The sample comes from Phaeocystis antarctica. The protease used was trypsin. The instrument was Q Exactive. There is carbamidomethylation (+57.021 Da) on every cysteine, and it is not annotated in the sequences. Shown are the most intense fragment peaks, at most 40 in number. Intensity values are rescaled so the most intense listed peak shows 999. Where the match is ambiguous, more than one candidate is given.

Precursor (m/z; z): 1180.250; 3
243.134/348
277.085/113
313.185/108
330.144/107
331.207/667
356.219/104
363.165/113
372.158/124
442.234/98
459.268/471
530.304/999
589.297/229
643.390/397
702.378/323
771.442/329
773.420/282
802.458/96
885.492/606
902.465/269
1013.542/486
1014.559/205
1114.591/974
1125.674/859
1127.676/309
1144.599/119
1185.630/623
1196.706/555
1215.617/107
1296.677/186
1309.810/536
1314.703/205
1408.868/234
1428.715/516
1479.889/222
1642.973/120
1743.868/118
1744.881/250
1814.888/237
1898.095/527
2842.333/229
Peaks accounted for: 243.13 b2 | 313.19 internal LAQ | 331.21 y3 | 356.22 b3 | 363.17 internal FSQ | 442.23 y4-NH3 | 459.27 y4 | 530.30 y5 | 643.39 y6 | 702.38 b6 | 771.44 y7 | 773.42 b7 | 885.49 y8 | 902.47 b8 | 1013.54 y9 | 1114.59 y10 | 1144.60 b10 | 1185.63 y11 | 1215.62 b11 | 1296.68 y12-NH3 | 1428.72 y13 | 1743.87 y16 | 1814.89 y17
Peptide call: LELAQFAELEAFSQFASDLDQATQNQLAQGVR
Estimated confidence: secure
Explained intensity: 63%; Cleavages seen: 19 of 31; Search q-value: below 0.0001; Protein: ATP synthase subunit alpha (atpA, G9FIC2); Protein positions: 385-416; Precursor neutral mass: 3537.728 Da; Order not fixed by the main ion series: L1-E2, A4-F6, L9-E10, F12-F15, S17-L19, D20-Q21, G30-R32